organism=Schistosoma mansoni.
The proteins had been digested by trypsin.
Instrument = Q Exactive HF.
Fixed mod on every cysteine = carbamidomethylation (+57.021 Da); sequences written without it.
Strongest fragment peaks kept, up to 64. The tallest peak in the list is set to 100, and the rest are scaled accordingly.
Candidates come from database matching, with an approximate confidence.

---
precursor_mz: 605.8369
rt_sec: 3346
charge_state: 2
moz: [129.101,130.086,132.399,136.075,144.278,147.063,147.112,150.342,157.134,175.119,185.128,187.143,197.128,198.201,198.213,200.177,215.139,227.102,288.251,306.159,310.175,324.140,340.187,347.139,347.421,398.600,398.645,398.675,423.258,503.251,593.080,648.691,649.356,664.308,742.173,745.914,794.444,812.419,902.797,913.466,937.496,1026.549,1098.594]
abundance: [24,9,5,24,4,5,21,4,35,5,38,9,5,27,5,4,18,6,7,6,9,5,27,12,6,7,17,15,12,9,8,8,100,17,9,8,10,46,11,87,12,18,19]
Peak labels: 147.11: y1, 310.18: y2, 423.26: y3, 649.36: y5, 812.42: y6, 913.47: y7, 1026.55: y8, 185.13: b2, 129.10: y1-H2O, 130.09: y1-NH3, 157.13: a2, 187.14: int. IT-CO, 197.13: int. IT-H2O, 215.14: int. IT, 227.10: int. PE, 340.19: int. PEL, 503.25: int. YPEL, 136.08: immonium Y
First choice: IAITYPELYK
Probability: 99%
Modifications: none | Molecular formula: C59H91N11O16 | Calculated mass: 1209.6645 Da | Matched intensity: 68% | Bonds covered: 7 of 9 | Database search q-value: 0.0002 | Protein: Phospholipid-transporting ATPase (A0A3Q0KJ05) | Organism: Schistosoma mansoni | Observed mass: 1209.659 Da